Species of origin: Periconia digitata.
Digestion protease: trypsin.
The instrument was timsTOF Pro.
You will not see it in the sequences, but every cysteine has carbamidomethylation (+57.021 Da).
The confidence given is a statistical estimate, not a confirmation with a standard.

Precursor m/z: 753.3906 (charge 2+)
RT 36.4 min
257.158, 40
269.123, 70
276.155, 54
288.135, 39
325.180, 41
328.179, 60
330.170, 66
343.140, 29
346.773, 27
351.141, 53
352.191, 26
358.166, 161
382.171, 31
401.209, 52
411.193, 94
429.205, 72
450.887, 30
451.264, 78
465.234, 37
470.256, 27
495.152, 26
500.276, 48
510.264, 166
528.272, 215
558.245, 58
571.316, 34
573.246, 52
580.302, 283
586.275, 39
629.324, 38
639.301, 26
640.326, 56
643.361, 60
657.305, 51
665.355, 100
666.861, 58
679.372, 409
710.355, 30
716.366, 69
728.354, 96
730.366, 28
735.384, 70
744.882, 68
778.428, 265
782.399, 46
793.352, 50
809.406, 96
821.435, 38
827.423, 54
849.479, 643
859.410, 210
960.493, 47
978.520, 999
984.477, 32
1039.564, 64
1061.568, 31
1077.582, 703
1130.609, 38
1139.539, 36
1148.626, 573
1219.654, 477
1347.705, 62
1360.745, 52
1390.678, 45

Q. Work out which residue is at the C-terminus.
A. The residue is arginine (R).

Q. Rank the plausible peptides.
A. GTQAAVEAVVEYLR [99%]

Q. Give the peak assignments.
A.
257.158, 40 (?)
269.123, 70 (b3-H2O)
276.155, 54 (?)
288.135, 39 (?)
325.180, 41 (?)
328.179, 60 (?)
330.170, 66 (?)
343.140, 29 (?)
346.773, 27 (?)
351.141, 53 (?)
352.191, 26 (?)
358.166, 161 (b4)
382.171, 31 (?)
401.209, 52 (a5)
411.193, 94 (b5-H2O)
429.205, 72 (b5)
450.887, 30 (?)
451.264, 78 (y3)
465.234, 37 (?)
470.256, 27 (?)
495.152, 26 (?)
500.276, 48 (a6)
510.264, 166 (b6-H2O)
528.272, 215 (b6)
558.245, 58 (?)
571.316, 34 (?)
573.246, 52 (?)
580.302, 283 (y4)
586.275, 39 (?)
629.324, 38 (a7)
639.301, 26 (b7-H2O)
640.326, 56 (?)
643.361, 60 (?)
657.305, 51 (b7)
665.355, 100 (y12-H2O 2+)
666.861, 58 (?)
679.372, 409 (y5)
710.355, 30 (b8-H2O)
716.366, 69 (y13-NH3 2+)
728.354, 96 (b8)
730.366, 28 (?)
735.384, 70 (?)
744.882, 68 (precursor-NH3 2+)
778.428, 265 (y6)
782.399, 46 (?)
793.352, 50 (?)
809.406, 96 (b9-H2O)
821.435, 38 (?)
827.423, 54 (b9)
849.479, 643 (y7)
859.410, 210 (?)
960.493, 47 (y8-H2O)
978.520, 999 (y8)
984.477, 32 (?)
1039.564, 64 (?)
1061.568, 31 (?)
1077.582, 703 (y9)
1130.609, 38 (y10-H2O)
1139.539, 36 (?)
1148.626, 573 (y10)
1219.654, 477 (y11)
1347.705, 62 (y12)
1360.745, 52 (?)
1390.678, 45 (?)